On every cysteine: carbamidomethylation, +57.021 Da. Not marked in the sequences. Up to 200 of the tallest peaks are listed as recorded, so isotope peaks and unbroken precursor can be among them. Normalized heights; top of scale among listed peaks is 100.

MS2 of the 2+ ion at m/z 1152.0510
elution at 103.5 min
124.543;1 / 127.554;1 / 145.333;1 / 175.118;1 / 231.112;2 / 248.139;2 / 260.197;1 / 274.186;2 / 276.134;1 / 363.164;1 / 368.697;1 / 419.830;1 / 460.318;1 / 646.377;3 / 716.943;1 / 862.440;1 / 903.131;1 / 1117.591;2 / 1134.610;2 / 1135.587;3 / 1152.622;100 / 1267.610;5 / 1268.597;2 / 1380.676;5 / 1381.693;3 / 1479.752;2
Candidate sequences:
#1 QFSASDTSVIFEETDGETVLK - 90%
Formula: C100H155N23O39; Calculated monoisotopic mass: 2302.0853 Da; Precursor error: +1.0 ppm; Backbone bonds with an ion: 9 of 20; Protein: Signal transduction protein TRAP (traP, Q7A2Q4); Protein positions: 28-48; Species: Staphylococcus aureus; Order taken from the database: Q1-F2, A4-S8, F11-E13, T14-D15, G16-E17, T18-V19, L20-K21
Peak assignments: [(248.139, "a2"), (260.197, "y2"), (276.134, "b2"), (363.164, "b3"), (460.318, "y4"), (646.377, "y6"), (862.440, "y8"), (1267.610, "y11"), (1380.676, "y12"), (1479.752, "y13")]

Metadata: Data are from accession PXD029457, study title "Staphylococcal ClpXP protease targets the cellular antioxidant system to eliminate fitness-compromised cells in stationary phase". The sample under study is from Staphylococcus aureus. The study asks how Staphylococcus aureus maintains population fitness in stationary phase after growth with excess glucose, proposing that acetate-induced protein damage triggers ClpXP-dependent cell death by degrading antioxidant capacity. Proteomes of a clpP mutant and wild type were compared in stationary phase, with three biological replicates per group. Digestion: trypsin. Data were collected on Orbitrap Fusion Lumos.